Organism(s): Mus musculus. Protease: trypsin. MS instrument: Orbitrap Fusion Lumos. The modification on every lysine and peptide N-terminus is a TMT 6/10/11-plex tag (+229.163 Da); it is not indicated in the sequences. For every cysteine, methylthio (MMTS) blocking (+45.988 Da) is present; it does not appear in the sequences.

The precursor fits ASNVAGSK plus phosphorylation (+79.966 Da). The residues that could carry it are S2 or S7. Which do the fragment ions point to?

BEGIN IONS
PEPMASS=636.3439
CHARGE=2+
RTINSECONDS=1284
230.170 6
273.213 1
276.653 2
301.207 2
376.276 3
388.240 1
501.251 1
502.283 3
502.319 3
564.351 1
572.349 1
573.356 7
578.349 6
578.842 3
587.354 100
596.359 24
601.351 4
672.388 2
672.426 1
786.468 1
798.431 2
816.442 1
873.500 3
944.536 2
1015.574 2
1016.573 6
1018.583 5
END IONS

There is a fit between b3 at 502.283, b4 at 601.351 and b5 at 672.388 and S7, and none between b3 at 502.283, b4 at 601.351 and b5 at 672.388 and S2. The site is S7, and the peptide is written ASNVAGS[Phospho]K.

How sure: very strong
Peak labels:
230.170  whole tag
273.213  a1
301.207  b1
376.276  y1
388.240  b2
502.283  b3
502.319  y3-H3PO4
573.356  y4-H3PO4
587.354  precursor-H3PO4++
601.351  b4
672.388  b5
672.426  y5-H3PO4
786.468  y6-H3PO4
798.431  b7-H3PO4
873.500  y7-H3PO4